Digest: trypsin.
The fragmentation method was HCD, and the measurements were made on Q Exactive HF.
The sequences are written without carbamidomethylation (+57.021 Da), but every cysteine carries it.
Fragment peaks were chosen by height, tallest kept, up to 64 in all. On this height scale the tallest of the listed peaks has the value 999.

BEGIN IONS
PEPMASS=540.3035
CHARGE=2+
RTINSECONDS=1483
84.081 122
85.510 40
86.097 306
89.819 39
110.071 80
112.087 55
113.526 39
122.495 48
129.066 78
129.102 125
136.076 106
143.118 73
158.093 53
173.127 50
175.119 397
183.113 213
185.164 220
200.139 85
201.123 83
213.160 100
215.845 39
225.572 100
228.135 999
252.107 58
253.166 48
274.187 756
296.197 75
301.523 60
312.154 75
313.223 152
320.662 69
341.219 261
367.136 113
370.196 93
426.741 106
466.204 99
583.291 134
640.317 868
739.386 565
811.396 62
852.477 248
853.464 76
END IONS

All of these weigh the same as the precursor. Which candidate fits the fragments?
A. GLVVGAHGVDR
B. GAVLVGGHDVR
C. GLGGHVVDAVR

B. Matched b and y fragment ions: 2 for A, 12 for B and 5 for C.

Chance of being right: 99%
Identified fragments:
175.119: y1
274.187: y2
583.291: y5
640.317: y6
320.662: y6(2+)
739.386: y7
370.196: y7(2+)
852.477: y8
426.741: y8(2+)
129.066: b2
228.135: b3
341.219: b4
158.093: y1-NH3
200.139: a3
313.223: a4
185.164: int VL-CO
213.160: int VL
252.107: int GGH
367.136: int GGHD
86.097: imm(L/I)
110.071: imm(H)
112.087: imm(R-NH3)